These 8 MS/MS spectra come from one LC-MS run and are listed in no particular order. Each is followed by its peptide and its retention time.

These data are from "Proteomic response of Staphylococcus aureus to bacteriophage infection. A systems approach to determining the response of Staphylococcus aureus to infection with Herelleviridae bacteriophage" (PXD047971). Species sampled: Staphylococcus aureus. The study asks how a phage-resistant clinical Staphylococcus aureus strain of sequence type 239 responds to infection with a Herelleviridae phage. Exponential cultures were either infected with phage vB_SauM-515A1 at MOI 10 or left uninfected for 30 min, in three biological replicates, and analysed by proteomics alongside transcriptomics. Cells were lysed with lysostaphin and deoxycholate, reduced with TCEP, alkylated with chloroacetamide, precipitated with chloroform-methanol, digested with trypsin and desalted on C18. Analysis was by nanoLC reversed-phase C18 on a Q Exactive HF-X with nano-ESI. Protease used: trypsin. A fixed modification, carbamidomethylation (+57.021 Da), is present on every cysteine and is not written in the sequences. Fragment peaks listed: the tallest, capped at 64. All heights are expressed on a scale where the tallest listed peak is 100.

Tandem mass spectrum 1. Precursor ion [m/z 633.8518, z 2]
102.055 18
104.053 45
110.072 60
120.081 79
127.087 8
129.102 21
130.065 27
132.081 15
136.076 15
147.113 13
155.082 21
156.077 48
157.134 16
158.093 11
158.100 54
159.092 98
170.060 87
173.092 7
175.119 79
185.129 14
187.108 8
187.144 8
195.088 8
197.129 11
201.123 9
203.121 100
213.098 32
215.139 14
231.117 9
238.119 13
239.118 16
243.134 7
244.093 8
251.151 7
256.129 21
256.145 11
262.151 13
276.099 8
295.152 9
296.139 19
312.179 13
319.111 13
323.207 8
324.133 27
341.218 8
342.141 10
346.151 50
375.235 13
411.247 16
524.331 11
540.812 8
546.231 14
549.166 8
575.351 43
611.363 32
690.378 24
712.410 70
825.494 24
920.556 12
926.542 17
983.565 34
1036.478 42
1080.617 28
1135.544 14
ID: WPGTITSIVHR
Probability correct: 99%
Ions assigned:
102.055 18 ?
104.053 45 ?
110.072 60 immonium H
120.081 79 ?
127.087 8 ?
129.102 21 ?
130.065 27 ?
132.081 15 ?
136.076 15 ?
147.113 13 ?
155.082 21 ?
156.077 48 ?
157.134 16 ?
158.093 11 y_1-17
158.100 54 ?
159.092 98 immonium W
170.060 87 ?
173.092 7 ?
175.119 79 y_1
185.129 14 ?
187.108 8 ?
187.144 8 ?
195.088 8 ?
197.129 11 ?
201.123 9 ?
203.121 100 ?
213.098 32 ?
215.139 14 ?
231.117 9 ?
238.119 13 internal PGT-18
239.118 16 ?
243.134 7 ?
244.093 8 ?
251.151 7 ?
256.129 21 internal PGT
256.145 11 a_2
262.151 13 ?
276.099 8 ?
295.152 9 y_2-17
296.139 19 ?
312.179 13 y_2
319.111 13 ?
323.207 8 ?
324.133 27 ?
341.218 8 ?
342.141 10 ?
346.151 50 ?
375.235 13 ?
411.247 16 y_3
524.331 11 y_4
540.812 8 y_10(2+)
546.231 14 ?
549.166 8 ?
575.351 43 ?
611.363 32 y_5
690.378 24 ?
712.410 70 y_6
825.494 24 y_7
920.556 12 ?
926.542 17 y_8
983.565 34 y_9
1036.478 42 ?
1080.617 28 y_10
1135.544 14 ?
Elution time: 72.2 minutes

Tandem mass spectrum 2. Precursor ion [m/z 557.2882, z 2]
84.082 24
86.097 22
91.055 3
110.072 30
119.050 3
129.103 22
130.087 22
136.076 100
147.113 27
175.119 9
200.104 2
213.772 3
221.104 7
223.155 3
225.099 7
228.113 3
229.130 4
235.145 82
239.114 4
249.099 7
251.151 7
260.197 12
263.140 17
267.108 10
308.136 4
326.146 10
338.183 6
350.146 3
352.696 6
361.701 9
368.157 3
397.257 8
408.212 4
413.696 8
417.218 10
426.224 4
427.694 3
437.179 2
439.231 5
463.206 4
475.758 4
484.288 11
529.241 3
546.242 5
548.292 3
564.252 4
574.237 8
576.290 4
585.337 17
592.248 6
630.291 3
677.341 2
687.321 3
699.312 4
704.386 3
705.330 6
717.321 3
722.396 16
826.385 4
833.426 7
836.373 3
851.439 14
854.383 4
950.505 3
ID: YVEHTSHLK
Probability correct: 99%
Ions assigned:
84.082 24 immonium K-17
86.097 22 immonium L/I
91.055 3 ?
110.072 30 immonium H
119.050 3 ?
129.103 22 y_1-18
130.087 22 y_1-17
136.076 100 immonium Y
147.113 27 y_1
175.119 9 ?
200.104 2 ?
213.772 3 ?
221.104 7 internal HT-18
223.155 3 internal HL-28
225.099 7 internal SH
228.113 3 ?
229.130 4 ?
235.145 82 a_2
239.114 4 internal HT
249.099 7 internal EH-18
251.151 7 internal HL
260.197 12 y_2
263.140 17 b_2
267.108 10 internal EH
308.136 4 internal HTS-18
326.146 10 internal HTS
338.183 6 internal SHL
350.146 3 internal EHT-18
352.696 6 y_6-18(2+)
361.701 9 y_6(2+)
368.157 3 internal EHT
397.257 8 y_3
408.212 4 ?
413.696 8 ?
417.218 10 y_7-18(2+)
426.224 4 y_7(2+)
427.694 3 b_7(2+)
437.179 2 ?
439.231 5 internal TSHL
463.206 4 internal HTSH
475.758 4 y_8(2+)
484.288 11 y_4
529.241 3 b_4
546.242 5 ?
548.292 3 ?
564.252 4 ?
574.237 8 ?
576.290 4 ?
585.337 17 y_5
592.248 6 ?
630.291 3 b_5
677.341 2 ?
687.321 3 ?
699.312 4 b_6-18
704.386 3 y_6-18
705.330 6 ?
717.321 3 b_6
722.396 16 y_6
826.385 4 a_7
833.426 7 y_7-18
836.373 3 b_7-18
851.439 14 y_7
854.383 4 b_7
950.505 3 y_8
Elution time: 31.0 minutes

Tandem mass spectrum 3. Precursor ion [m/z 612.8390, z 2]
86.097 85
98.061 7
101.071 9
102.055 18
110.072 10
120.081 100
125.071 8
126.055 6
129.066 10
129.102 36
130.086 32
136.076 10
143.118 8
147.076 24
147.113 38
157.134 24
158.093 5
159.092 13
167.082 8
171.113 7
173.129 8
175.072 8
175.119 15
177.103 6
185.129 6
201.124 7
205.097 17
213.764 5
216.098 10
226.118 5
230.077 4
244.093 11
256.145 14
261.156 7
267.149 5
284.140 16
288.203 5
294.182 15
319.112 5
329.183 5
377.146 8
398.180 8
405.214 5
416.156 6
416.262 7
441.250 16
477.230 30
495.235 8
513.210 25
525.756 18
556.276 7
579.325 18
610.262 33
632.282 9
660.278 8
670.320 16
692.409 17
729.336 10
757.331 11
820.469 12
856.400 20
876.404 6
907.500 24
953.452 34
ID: FGLSQLYQLR
Probability correct: 99%
Ions assigned:
86.097 85 immonium L/I
98.061 7 ?
101.071 9 immonium Q
102.055 18 ?
110.072 10 ?
120.081 100 immonium F
125.071 8 ?
126.055 6 ?
129.066 10 ?
129.102 36 ?
130.086 32 ?
136.076 10 immonium Y
143.118 8 ?
147.076 24 ?
147.113 38 ?
157.134 24 ?
158.093 5 y_1-17
159.092 13 ?
167.082 8 ?
171.113 7 ?
173.129 8 ?
175.072 8 ?
175.119 15 y_1
177.103 6 a_2
185.129 6 ?
201.124 7 ?
205.097 17 b_2
213.764 5 ?
216.098 10 ?
226.118 5 ?
230.077 4 ?
244.093 11 ?
256.145 14 ?
261.156 7 ?
267.149 5 ?
284.140 16 ?
288.203 5 y_2
294.182 15 ?
319.112 5 ?
329.183 5 internal LSQ
377.146 8 ?
398.180 8 ?
405.214 5 b_4
416.156 6 ?
416.262 7 y_3
441.250 16 ?
477.230 30 ?
495.235 8 ?
513.210 25 ?
525.756 18 ?
556.276 7 ?
579.325 18 y_4
610.262 33 ?
632.282 9 ?
660.278 8 ?
670.320 16 ?
692.409 17 y_5
729.336 10 ?
757.331 11 ?
820.469 12 y_6
856.400 20 ?
876.404 6 ?
907.500 24 y_7
953.452 34 ?
Probably mixed in: SSPPWNDFFK, charge 2, m/z 612.79; its peaks: y_1 147.11, b_2 175.07, y_2 294.18, y_3 441.25, y_4 556.28, y_5 670.32, y_6 856.40, y_7 953.45
Elution time: 91.1 minutes

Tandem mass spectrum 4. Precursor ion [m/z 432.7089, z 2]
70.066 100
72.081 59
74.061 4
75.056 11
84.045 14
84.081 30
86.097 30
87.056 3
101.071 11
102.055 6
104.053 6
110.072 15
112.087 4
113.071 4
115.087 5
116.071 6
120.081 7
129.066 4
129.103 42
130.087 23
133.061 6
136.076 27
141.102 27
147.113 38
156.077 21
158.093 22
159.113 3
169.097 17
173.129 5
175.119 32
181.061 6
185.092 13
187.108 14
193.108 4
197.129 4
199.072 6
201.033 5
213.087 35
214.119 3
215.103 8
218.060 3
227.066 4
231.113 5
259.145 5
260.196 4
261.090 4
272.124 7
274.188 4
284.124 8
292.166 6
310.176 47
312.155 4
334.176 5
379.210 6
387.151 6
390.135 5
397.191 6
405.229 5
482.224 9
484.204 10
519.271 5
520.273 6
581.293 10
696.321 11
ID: APDVGDYK
Probability correct: 99%
Ions assigned:
70.066 100 immonium P
72.081 59 immonium V
74.061 4 ?
75.056 11 ?
84.045 14 ?
84.081 30 immonium K-17
86.097 30 ?
87.056 3 ?
101.071 11 ?
102.055 6 ?
104.053 6 ?
110.072 15 ?
112.087 4 ?
113.071 4 ?
115.087 5 ?
116.071 6 ?
120.081 7 ?
129.066 4 ?
129.103 42 y_1-18
130.087 23 y_1-17
133.061 6 ?
136.076 27 immonium Y
141.102 27 a_2
147.113 38 y_1
156.077 21 ?
158.093 22 ?
159.113 3 ?
169.097 17 b_2
173.129 5 ?
175.119 32 ?
181.061 6 ?
185.092 13 internal PD-28
187.108 14 internal DV-28
193.108 4 ?
197.129 4 ?
199.072 6 ?
201.033 5 ?
213.087 35 internal PD
214.119 3 ?
215.103 8 internal DV
218.060 3 ?
227.066 4 ?
231.113 5 ?
259.145 5 ?
260.196 4 ?
261.090 4 ?
272.124 7 internal DVG
274.188 4 ?
284.124 8 b_3
292.166 6 y_2-18
310.176 47 y_2
312.155 4 internal PDV
334.176 5 ?
379.210 6 ?
387.151 6 internal DVGD
390.135 5 ?
397.191 6 y_7(2+)
405.229 5 ?
482.224 9 y_4
484.204 10 internal PDVGD
519.271 5 ?
520.273 6 ?
581.293 10 y_5
696.321 11 y_6
Elution time: 41.7 minutes

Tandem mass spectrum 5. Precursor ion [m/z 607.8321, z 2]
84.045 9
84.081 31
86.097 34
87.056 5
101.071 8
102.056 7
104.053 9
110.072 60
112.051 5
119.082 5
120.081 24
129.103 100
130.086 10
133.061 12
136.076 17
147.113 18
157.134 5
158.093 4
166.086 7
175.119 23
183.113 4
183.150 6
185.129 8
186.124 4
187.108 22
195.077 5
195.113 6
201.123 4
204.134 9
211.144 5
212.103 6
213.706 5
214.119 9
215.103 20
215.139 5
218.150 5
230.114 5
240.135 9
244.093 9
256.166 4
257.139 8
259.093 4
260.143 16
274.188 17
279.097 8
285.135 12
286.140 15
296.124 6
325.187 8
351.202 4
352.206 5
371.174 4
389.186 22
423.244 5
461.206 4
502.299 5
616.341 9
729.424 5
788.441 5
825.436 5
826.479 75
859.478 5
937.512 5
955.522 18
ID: MKEPLNVEVR
Probability correct: 99%
Ions assigned:
84.045 9 immonium E-18
84.081 31 immonium K-17
86.097 34 immonium L/I
87.056 5 immonium N
101.071 8 ?
102.056 7 immonium E
104.053 9 immonium M
110.072 60 ?
112.051 5 ?
119.082 5 ?
120.081 24 ?
129.103 100 ?
130.086 10 ?
133.061 12 ?
136.076 17 ?
147.113 18 ?
157.134 5 ?
158.093 4 y_1-17
166.086 7 ?
175.119 23 y_1
183.113 4 ?
183.150 6 ?
185.129 8 ?
186.124 4 ?
187.108 22 ?
195.077 5 ?
195.113 6 ?
201.123 4 ?
204.134 9 ?
211.144 5 ?
212.103 6 ?
213.706 5 ?
214.119 9 ?
215.103 20 ?
215.139 5 ?
218.150 5 ?
230.114 5 ?
240.135 9 ?
244.093 9 ?
256.166 4 ?
257.139 8 ?
259.093 4 ?
260.143 16 b_2
274.188 17 y_2
279.097 8 ?
285.135 12 ?
286.140 15 ?
296.124 6 ?
325.187 8 internal PLN
351.202 4 ?
352.206 5 ?
371.174 4 b_3-18
389.186 22 b_3
423.244 5 ?
461.206 4 ?
502.299 5 y_4
616.341 9 y_5
729.424 5 y_6
788.441 5 ?
825.436 5 ?
826.479 75 y_7
859.478 5 ?
937.512 5 y_8-18
955.522 18 y_8
Elution time: 54.5 minutes

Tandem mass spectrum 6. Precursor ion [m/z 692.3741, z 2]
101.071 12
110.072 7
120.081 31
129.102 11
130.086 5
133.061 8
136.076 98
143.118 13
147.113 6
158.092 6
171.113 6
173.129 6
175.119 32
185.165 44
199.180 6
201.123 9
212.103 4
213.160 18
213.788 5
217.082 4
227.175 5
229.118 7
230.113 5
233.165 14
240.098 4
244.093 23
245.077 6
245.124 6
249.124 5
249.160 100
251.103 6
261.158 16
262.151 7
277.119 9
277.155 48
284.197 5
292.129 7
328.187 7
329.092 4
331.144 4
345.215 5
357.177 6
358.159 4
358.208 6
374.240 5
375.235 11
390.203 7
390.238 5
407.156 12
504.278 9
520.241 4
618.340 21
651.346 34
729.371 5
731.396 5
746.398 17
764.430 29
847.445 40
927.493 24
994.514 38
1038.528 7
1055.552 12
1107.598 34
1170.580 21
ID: YILFTQGCLLR
Probability correct: 99%
Ions assigned:
101.071 12 immonium Q
110.072 7 ?
120.081 31 immonium F
129.102 11 ?
130.086 5 ?
133.061 8 ?
136.076 98 immonium Y
143.118 13 ?
147.113 6 ?
158.092 6 y_1-17
171.113 6 ?
173.129 6 ?
175.119 32 y_1
185.165 44 ?
199.180 6 internal IL-28
201.123 9 ?
212.103 4 internal TQ-18
213.160 18 ?
213.788 5 ?
217.082 4 ?
227.175 5 internal IL
229.118 7 ?
230.113 5 internal TQ
233.165 14 internal LF-28
240.098 4 ?
244.093 23 ?
245.077 6 ?
245.124 6 ?
249.124 5 internal FT
249.160 100 a_2
251.103 6 ?
261.158 16 internal LF
262.151 7 ?
277.119 9 ?
277.155 48 b_2
284.197 5 ?
292.129 7 ?
328.187 7 ?
329.092 4 ?
331.144 4 internal GCL
345.215 5 ?
357.177 6 ?
358.159 4 ?
358.208 6 ?
374.240 5 ?
375.235 11 ?
390.203 7 ?
390.238 5 b_3
407.156 12 ?
504.278 9 ?
520.241 4 ?
618.340 21 y_5
651.346 34 ?
729.371 5 y_6-17
731.396 5 ?
746.398 17 y_6
764.430 29 ?
847.445 40 y_7
927.493 24 ?
994.514 38 y_8
1038.528 7 ?
1055.552 12 ?
1107.598 34 y_9
1170.580 21 ?
Elution time: 93.0 minutes

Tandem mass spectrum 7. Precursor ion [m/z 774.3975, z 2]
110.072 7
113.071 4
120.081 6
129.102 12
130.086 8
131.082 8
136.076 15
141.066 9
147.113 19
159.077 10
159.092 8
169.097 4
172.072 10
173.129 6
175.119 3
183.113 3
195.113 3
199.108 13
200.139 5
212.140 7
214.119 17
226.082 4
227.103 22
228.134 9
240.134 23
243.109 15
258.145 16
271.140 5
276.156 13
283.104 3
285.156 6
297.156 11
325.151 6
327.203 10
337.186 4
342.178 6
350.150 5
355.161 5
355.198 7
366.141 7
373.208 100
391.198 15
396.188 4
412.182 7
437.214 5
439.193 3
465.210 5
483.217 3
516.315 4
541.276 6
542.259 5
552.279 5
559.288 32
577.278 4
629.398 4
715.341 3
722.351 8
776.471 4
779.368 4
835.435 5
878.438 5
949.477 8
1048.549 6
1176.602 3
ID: GTVNGAVNLYWPEK
Probability correct: 99%
Ions assigned:
110.072 7 ?
113.071 4 ?
120.081 6 ?
129.102 12 y_1-18
130.086 8 y_1-17
131.082 8 a_2
136.076 15 immonium Y
141.066 9 b_2-18
147.113 19 y_1
159.077 10 b_2
159.092 8 immonium W
169.097 4 ?
172.072 10 internal NG
173.129 6 ?
175.119 3 ?
183.113 3 ?
195.113 3 ?
199.108 13 internal PE-28
200.139 5 internal NL-28
212.140 7 ?
214.119 17 internal VN
226.082 4 ?
227.103 22 internal PE
228.134 9 internal NL
240.134 23 b_3-18
243.109 15 internal NGA
258.145 16 b_3
271.140 5 internal VNG
276.156 13 y_2
283.104 3 ?
285.156 6 internal AVN
297.156 11 ?
325.151 6 ?
327.203 10 internal VNL
337.186 4 ?
342.178 6 internal VNGA
350.150 5 internal YW
355.161 5 b_4-17
355.198 7 y_3-18
366.141 7 ?
373.208 100 y_3
391.198 15 internal NLY
396.188 4 ?
412.182 7 b_5-17
437.214 5 ?
439.193 3 ?
465.210 5 ?
483.217 3 b_6-17
516.315 4 ?
541.276 6 y_4-18
542.259 5 y_4-17
552.279 5 ?
559.288 32 y_4
577.278 4 internal NLYW
629.398 4 ?
715.341 3 ?
722.351 8 y_5
776.471 4 ?
779.368 4 ?
835.435 5 y_6
878.438 5 ?
949.477 8 y_7
1048.549 6 y_8
1176.602 3 y_10
Elution time: 79.8 minutes

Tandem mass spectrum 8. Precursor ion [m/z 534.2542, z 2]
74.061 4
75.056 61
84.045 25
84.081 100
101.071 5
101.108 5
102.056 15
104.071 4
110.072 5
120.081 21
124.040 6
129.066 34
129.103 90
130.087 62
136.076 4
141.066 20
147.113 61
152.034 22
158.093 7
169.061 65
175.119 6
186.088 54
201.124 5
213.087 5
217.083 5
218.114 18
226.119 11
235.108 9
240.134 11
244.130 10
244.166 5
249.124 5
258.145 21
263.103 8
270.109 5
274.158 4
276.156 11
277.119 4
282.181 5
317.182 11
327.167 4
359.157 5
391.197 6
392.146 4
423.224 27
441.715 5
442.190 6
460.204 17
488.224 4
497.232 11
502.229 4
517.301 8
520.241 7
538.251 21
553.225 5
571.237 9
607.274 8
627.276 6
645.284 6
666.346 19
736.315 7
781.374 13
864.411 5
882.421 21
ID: GQTDKDFEK
Probability correct: 99%
Ions assigned:
74.061 4 immonium T
75.056 61 ?
84.045 25 immonium E-18
84.081 100 immonium K-17
101.071 5 immonium Q
101.108 5 immonium K
102.056 15 immonium E
104.071 4 ?
110.072 5 ?
120.081 21 immonium F
124.040 6 ?
129.066 34 ?
129.103 90 y_1-18
130.087 62 y_1-17
136.076 4 ?
141.066 20 ?
147.113 61 y_1
152.034 22 ?
158.093 7 a_2
169.061 65 b_2-17
175.119 6 ?
186.088 54 b_2
201.124 5 ?
213.087 5 ?
217.083 5 internal TD
218.114 18 ?
226.119 11 ?
235.108 9 internal DF-28
240.134 11 ?
244.130 10 internal DK
244.166 5 ?
249.124 5 internal FE-28
258.145 21 y_2-18
263.103 8 internal DF
270.109 5 b_3-17
274.158 4 ?
276.156 11 y_2
277.119 4 internal FE
282.181 5 ?
317.182 11 ?
327.167 4 ?
359.157 5 internal DKD
391.197 6 internal KDF
392.146 4 internal DFE
423.224 27 y_3
441.715 5 y_7(2+)
442.190 6 ?
460.204 17 internal TDKD
488.224 4 ?
497.232 11 y_8-17(2+)
502.229 4 ?
517.301 8 ?
520.241 7 y_4-18
538.251 21 y_4
553.225 5 ?
571.237 9 ?
607.274 8 ?
627.276 6 b_6-18
645.284 6 b_6
666.346 19 y_5
736.315 7 ?
781.374 13 y_6
864.411 5 y_7-18
882.421 21 y_7
Elution time: 31.6 minutes